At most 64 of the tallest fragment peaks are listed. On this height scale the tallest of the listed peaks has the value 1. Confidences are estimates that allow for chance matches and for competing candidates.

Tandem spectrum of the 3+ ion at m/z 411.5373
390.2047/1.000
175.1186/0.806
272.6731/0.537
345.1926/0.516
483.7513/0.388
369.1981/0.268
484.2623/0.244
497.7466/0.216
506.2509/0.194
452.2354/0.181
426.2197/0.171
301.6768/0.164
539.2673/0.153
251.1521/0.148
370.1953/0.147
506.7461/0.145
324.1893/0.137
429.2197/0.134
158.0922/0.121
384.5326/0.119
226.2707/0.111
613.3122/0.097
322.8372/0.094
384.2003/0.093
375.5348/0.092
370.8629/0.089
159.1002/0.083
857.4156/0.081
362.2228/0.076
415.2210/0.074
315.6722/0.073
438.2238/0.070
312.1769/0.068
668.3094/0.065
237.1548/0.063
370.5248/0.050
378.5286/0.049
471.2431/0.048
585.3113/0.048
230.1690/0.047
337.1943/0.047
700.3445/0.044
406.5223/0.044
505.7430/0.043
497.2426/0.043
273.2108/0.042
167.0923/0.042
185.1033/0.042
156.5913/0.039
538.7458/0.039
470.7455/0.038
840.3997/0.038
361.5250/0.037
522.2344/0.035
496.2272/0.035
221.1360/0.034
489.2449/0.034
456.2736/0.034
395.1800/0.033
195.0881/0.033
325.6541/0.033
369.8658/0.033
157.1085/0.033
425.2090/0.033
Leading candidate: (tmt)-DRESM(ox)GHR
How sure: high, 95%
Next best: -
Modifications: a TMT 6/10/11-plex tag on the N-terminus and oxidation on M5
Monoisotopic mass: 1231.5931 Da
Explained intensity: 45%
Bonds covered: 6 of 7
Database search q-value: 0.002
Observed mass: 1231.590 Da
Residues whose order the peaks leave open: S4-M5
Ion assignments: parent-64^3+ (390.2047), y1 (175.1186), b1 (345.1926), y3 (369.1981), y4-64 (452.2354), y5-64 (539.2673), b2^2+ (251.1521), y1-17 (158.0922), b3-17 (613.3122), b3^2+ (315.6722), y2 (312.1769), y6-64 (668.3094), whole tag (230.1690), b4-17 (700.3445), y3^2+ (185.1033), y2^2+ (156.5913), y1-18 (157.1085)

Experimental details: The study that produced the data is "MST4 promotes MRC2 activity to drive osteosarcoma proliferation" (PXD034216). This one is from Homo sapiens. Recorded for this sample: strain: SaOS-2; material: osteosarcoma cells; tmt mix: MST4 overexpression and empty vector control, three replicates each. Digestion was done with trypsin. The instrument was Orbitrap Fusion, and the fragmentation method was HCD.